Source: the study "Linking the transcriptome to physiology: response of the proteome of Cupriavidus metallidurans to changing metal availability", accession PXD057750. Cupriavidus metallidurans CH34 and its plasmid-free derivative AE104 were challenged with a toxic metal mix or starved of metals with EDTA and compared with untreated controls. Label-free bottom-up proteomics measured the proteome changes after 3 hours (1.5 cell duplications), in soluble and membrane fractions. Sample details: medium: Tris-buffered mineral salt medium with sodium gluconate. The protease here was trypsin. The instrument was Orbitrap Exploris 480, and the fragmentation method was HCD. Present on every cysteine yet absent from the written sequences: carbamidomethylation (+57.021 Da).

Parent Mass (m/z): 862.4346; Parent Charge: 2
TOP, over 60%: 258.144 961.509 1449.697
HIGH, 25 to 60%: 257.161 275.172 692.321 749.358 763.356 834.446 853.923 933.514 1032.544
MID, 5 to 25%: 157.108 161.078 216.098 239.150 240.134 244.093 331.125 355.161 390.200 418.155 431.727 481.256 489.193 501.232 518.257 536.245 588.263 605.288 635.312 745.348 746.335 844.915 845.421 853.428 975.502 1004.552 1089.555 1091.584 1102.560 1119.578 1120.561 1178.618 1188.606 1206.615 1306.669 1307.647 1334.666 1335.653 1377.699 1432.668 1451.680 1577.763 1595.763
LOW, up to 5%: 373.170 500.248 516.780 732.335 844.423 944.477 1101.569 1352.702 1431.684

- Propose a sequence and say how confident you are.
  {"RYSEVNIVASSQDQK": 0.99}

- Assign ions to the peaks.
  216.098 int. SQ
244.093 int. QD
257.161 y2-H2O
258.144 y2-NH3
275.172 y2
331.125 int. SQD
373.170 y3-NH3
390.200 y3
418.155 int. SSQD
431.727 b7++
481.256 b8++
500.248 y4-H2O
501.232 y4-NH3
516.780 b9++
518.257 y4
536.245 b4
588.263 y5-NH3
605.288 y5
635.312 b5
692.321 y6
732.335 b6-NH3
745.348 y7-H2O
746.335 y7-NH3
749.358 b6
763.356 y7
844.423 b7-H2O
845.421 b7-NH3
853.428 p-H2O++
853.923 p-NH3++
933.514 a8
944.477 b8-NH3
961.509 b8
975.502 y9
1004.552 a9
1032.544 b9
1089.555 y10
1091.584 a10
1101.569 b10-H2O
1102.560 b10-NH3
1119.578 b10
1178.618 a11
1188.606 y11
1206.615 b11
1306.669 a12
1334.666 b12
1431.684 b13-H2O
1432.668 b13-NH3
1449.697 b13
1577.763 b14

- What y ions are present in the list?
  y2, y3, y4, y5, y6, y7, y9, y10 and y11.

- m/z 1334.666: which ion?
  For m/z 1334.666, the assignment is b12: the first 12 residues (RYSEVNIVASSQ), charge 1+.

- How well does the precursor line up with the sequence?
  m/z calculated: 862.4341. Resulting error: +0.6 ppm.